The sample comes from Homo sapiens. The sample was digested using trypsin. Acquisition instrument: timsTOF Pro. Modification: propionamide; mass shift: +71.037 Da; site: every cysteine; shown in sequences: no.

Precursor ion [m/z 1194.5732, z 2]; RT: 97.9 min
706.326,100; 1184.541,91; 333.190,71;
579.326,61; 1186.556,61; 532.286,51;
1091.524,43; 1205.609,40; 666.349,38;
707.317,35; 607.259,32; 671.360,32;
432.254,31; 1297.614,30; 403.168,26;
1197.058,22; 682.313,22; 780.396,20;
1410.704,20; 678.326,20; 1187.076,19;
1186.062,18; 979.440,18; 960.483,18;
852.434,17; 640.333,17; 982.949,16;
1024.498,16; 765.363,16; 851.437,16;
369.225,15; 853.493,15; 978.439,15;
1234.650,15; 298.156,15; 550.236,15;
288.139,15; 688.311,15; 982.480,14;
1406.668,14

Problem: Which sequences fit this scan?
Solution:
#1 LCDFGVSGQLIDSMANSFVGTR | 99%

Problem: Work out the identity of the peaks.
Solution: b2 = 288.139 | y3 = 333.190 | b3 = 403.168 | y4 = 432.254 | b4 = 550.236 | y5 = 579.326 | b5 = 607.259 | y6 = 666.349 | a6 = 678.326 | b6-H2O = 688.311 | b6 = 706.326 | y7 = 780.396 | y8 = 851.437 | b9 = 978.439 | b9 iso1 = 979.440 | y9 = 982.480 | b10 = 1091.524 | y11 = 1184.541 | prec-NH3^2 = 1186.062 | y12 = 1297.614 | b13 = 1406.668 | y13 = 1410.704

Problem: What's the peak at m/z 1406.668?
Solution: m/z 1406.668 is identified as b13, representing the first 13 residues (LCDFGVSGQLIDS), charge 1+.